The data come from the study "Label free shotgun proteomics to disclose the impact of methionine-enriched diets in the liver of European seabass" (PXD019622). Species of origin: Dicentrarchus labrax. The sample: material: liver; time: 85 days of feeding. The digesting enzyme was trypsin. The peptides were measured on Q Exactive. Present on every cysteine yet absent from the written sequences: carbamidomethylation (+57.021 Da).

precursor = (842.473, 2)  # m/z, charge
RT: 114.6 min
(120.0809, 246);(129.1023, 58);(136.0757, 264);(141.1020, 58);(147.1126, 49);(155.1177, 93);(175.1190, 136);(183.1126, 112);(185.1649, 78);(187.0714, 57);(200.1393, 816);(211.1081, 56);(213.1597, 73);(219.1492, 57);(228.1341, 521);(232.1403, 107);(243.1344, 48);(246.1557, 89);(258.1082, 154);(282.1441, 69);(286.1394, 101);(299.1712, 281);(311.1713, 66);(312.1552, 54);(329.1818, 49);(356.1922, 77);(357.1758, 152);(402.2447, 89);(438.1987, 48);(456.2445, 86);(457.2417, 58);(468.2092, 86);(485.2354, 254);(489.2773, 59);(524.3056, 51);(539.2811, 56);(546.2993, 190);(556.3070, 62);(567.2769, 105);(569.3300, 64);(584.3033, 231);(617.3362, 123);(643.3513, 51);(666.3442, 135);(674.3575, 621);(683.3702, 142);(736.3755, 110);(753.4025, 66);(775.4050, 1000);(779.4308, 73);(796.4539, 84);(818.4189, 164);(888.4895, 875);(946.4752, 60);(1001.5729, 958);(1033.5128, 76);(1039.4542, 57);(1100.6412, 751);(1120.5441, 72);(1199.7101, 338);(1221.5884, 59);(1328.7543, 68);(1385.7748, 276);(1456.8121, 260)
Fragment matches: y1 = 175.12 | y2 = 232.14 | y4 = 402.24 | y5 = 489.28 | y6 = 546.30 | y7 = 617.34 | y8 = 674.36 | y9 = 775.41 | y10 = 888.49 | y11 = 1001.57 | y12 = 1100.64 | y13 = 1199.71 | y14 = 1328.75 | y15 = 1385.77 | y16 = 1456.81 | b2 = 228.13 | b3 = 299.17 | b4 = 356.19 | b5 = 485.24 | b6 = 584.30 | b7 = 683.37 | b8 = 796.45 | b2-NH3 = 211.11 | b3-NH3 = 282.14 | b5-NH3 = 468.21 | b6-NH3 = 567.28 | b7-NH3 = 666.34 | b8-NH3 = 779.43 | a2 = 200.14 | a5 = 457.24 | a6 = 556.31 | internal VL-CO = 185.16 | internal GE = 187.07 | internal VL = 213.16 | internal AGE = 258.11 | internal GEV = 286.14 | internal AGEV = 357.18
Rank 1: NIAGEVVLITGAGSGIGR - near certain, 99%
Formula: C72H126N22O24
Calculated mass: 1682.9315 Da
Matched intensity: 81%
From protein: Epidermal retinal dehydrogenase 2 (LOC127370060, A0A8P4K722)
Organism: Dicentrarchus labrax
Observed mass: 1682.931 Da
Order not fixed by the main ion series: N1-I2, G15-I16